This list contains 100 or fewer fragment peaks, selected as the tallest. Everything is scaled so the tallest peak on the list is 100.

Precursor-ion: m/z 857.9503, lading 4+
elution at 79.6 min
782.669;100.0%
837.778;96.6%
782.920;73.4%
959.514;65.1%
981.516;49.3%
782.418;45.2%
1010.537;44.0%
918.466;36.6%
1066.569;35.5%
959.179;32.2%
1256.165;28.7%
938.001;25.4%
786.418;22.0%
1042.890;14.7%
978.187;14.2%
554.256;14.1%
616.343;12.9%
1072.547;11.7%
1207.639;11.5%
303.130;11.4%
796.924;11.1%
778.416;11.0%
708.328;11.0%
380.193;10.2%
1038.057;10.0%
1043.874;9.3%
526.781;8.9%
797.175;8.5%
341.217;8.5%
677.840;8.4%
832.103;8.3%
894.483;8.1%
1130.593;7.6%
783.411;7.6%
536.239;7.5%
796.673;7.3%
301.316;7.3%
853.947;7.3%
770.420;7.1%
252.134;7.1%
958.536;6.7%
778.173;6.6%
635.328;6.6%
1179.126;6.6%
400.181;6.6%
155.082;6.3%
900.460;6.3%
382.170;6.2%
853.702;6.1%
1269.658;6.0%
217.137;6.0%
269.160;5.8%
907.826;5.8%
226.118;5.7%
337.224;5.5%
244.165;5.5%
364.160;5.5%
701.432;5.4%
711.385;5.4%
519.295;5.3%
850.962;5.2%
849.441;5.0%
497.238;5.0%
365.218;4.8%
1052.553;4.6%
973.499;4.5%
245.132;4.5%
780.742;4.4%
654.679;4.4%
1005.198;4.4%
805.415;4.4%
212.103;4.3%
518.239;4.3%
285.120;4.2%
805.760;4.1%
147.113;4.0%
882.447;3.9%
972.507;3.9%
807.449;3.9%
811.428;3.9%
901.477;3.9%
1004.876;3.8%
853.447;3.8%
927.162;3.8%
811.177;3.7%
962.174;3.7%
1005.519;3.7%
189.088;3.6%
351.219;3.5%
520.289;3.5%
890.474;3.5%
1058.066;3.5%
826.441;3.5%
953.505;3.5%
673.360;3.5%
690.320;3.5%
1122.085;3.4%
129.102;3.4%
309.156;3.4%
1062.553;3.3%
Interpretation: STGGPPGPGPLPGPQGLSSSSGSRELLGAELRTSPK - 99%
Mods: none | Calculated mass: 3427.7696 Da | Precursor mass error: +0.7 ppm | Intensity explained: 64% | Source protein: Arf-GAP with GTPase, ANK repeat and PH domain-containing protein 2 (Agap2, Q3UHD9) | Residues: 349-384 | Protein's organism: Mus musculus | Residues whose order the peaks leave open: S1-T2, P8-G9, P10-L11, G22-L27, G28-E30, L31-S34
Fragment matches: {"y1-H2O": 129.102, "y1": 147.113, "internal GP": 155.082, "b2": 189.088, "internal GGP": 212.103, "internal PQ": 226.118, "y2": 244.165, "internal GPP": 252.134, "b4-H2O": 285.120, "b4": 303.130, "internal GGPP": 309.156, "y6²⁺": 351.219, "internal PGPL": 365.218, "internal PGPQ": 380.193, "b5-H2O": 382.170, "b5": 400.181, "b6": 497.238, "internal PGPGPL": 519.295, "b7": 554.256, "y19³⁺": 654.679, "b9-H2O": 690.320, "y6": 701.432, "b9": 708.328, "y21³⁺": 711.385, "y14-NH3²⁺": 770.420, "y23³⁺": 786.418, "y33⁴⁺": 796.673, "y33⁴⁺+i": 796.924, "y33⁴⁺+2i": 797.175, "y15²⁺": 807.449, "y25³⁺": 837.778, "y16²⁺": 850.962, "precursor-H2O⁴⁺": 853.447, "precursor-NH3⁴⁺": 853.702, "precursor-NH3⁴⁺+i": 853.947, "a11": 890.474, "y17²⁺": 894.483, "b11-H2O": 900.460, "y27³⁺": 907.826, "b11": 918.466, "y18²⁺": 938.001, "y9": 958.536, "y29³⁺": 959.179, "y29³⁺+i": 959.514, "y19-H2O²⁺": 972.507, "y30³⁺": 978.187, "y19²⁺": 981.516, "y31³⁺": 1010.537, "y20²⁺": 1038.057, "y32³⁺": 1042.890, "y21-NH3²⁺": 1058.066, "b34³⁺": 1062.553, "y21²⁺": 1066.569, "b13": 1072.547, "y22-NH3²⁺": 1122.085, "y22²⁺": 1130.593, "y23²⁺": 1179.126, "y24²⁺": 1207.639, "y25²⁺": 1256.165}

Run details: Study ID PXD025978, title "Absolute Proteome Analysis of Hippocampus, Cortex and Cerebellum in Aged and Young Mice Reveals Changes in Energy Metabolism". The sample under study is from Mus musculus. Sample details: strain: C57BL/10J; extract: SDS lysate, MED FASP LysC and trypsin digest. The peptides come from proteins digested with trypsin. Acquisition: HCD on Q Exactive HF.